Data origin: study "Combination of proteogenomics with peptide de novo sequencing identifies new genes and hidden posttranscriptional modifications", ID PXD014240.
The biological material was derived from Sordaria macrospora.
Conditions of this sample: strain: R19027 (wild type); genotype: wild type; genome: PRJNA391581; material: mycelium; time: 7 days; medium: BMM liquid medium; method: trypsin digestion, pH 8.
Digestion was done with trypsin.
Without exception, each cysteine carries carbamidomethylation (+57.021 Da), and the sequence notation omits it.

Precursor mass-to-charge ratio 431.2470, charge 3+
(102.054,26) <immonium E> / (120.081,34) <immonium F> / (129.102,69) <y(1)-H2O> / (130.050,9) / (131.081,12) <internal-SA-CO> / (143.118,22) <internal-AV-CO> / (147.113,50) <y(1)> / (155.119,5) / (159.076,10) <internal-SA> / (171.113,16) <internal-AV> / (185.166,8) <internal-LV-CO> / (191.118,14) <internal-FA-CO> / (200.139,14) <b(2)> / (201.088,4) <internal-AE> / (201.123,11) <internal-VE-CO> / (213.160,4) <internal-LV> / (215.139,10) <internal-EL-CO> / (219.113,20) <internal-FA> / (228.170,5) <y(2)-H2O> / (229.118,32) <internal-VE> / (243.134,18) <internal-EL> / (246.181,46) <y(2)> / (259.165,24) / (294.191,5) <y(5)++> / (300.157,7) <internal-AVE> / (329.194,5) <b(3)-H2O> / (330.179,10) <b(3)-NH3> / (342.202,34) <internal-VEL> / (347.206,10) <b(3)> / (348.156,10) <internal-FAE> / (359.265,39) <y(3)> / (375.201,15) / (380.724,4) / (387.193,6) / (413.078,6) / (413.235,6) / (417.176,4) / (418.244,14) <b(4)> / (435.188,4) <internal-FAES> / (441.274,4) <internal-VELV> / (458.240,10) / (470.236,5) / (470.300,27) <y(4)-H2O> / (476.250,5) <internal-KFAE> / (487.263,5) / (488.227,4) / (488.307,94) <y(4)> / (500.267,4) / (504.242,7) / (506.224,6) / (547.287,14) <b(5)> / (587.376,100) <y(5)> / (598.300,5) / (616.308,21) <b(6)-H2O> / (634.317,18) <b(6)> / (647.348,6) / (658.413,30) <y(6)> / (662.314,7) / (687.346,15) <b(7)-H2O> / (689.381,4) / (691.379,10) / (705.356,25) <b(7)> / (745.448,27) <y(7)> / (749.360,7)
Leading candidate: AKFAESAVELVK
Chance of being right: 99%
PTMs: none
Formula: C59H98N14O18
Error: +0.6 ppm
Matched intensity: 86%
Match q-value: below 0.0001
From protein: chitinase (SMACR_06074, A0A8S8ZG41)
Residues: 248-259
Order not shown by the fragments: A1-K2